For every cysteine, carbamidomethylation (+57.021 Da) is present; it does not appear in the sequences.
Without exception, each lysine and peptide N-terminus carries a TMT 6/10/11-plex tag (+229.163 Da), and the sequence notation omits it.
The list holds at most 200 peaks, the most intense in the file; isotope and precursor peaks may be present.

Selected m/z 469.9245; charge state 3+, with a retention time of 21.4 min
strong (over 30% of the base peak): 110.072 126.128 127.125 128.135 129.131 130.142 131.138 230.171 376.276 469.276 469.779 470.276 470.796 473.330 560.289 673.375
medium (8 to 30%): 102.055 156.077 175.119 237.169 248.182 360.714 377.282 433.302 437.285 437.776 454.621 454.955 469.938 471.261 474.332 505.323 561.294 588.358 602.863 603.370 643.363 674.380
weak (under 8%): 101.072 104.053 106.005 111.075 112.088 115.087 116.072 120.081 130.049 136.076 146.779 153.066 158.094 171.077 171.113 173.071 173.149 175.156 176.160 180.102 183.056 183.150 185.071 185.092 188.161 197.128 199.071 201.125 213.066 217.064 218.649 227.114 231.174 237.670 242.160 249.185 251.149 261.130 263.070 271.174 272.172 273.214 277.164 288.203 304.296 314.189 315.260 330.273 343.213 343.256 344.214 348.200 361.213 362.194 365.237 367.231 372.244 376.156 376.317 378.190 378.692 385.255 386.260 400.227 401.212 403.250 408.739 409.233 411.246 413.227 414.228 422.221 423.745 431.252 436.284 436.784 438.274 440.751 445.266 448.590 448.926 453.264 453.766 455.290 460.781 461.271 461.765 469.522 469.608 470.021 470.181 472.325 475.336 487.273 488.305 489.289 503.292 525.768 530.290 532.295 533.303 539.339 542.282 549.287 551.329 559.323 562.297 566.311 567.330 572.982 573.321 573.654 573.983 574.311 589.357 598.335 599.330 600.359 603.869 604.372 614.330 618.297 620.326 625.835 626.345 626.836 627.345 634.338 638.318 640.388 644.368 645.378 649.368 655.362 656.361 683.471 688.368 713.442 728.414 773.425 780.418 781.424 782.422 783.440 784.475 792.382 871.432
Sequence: NSELM[Oxidation]DPK
Confidence: high, 99%
Runners-up: none found
PTMs: oxidation on M5 | Elemental formula: C54[13C]8H104N12[15N]2O20S | Monoisotopic mass: 1406.7481 Da | Precursor mass error: +2.5 ppm | Intensity explained: 45% | Bond coverage: 6 of 7 | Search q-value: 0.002 | Protein match: Golgi apparatus protein 1 (Glg1, Q62638) | Organism: Rattus norvegicus | Neutral mass: 1406.752 Da | Residues whose order the peaks leave open: S2-E3
Matched peaks:
mz,ion
473.330,y2+
376.276,y1+
560.289,b3+
130.142,tag reporter
129.131,tag reporter
131.138,tag reporter
126.128,tag reporter
128.135,tag reporter
127.125,tag reporter
230.171,cleaved tag
673.375,b4+
237.169,y2++
474.332,y2+ iso1
588.358,y3+
561.294,b3+ iso1
674.380,b4+ iso1
102.055,imm(E)
377.282,y1+ iso1
645.378,a4+
237.670,y2++ iso1
532.295,a3+
655.362,b4-H2O+
104.053,imm(M)
231.174,cleaved tag iso1
784.475,y5-CH4SO+
344.214,b1+
589.357,y3+ iso1
656.361,b4-H2O+ iso1
542.282,b3-H2O+
448.590,precursor-CH4SO+++
403.250,a2+
475.336,y2+ iso2
376.156,internal LM[Oxidation]D
533.303,a3+ iso1
448.926,precursor-CH4SO+++ iso1
562.297,b3+ iso2

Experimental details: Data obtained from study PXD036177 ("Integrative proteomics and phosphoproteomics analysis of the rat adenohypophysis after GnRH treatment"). The sample was taken from Rattus norvegicus. Sample conditions: material: adenohypophysis; multiplexed conditions: negative control and GnRH (gonadorelin) treated. Digestion protease: trypsin. Tandem mass spectra were obtained on Q Exactive HF by means of HCD fragmentation.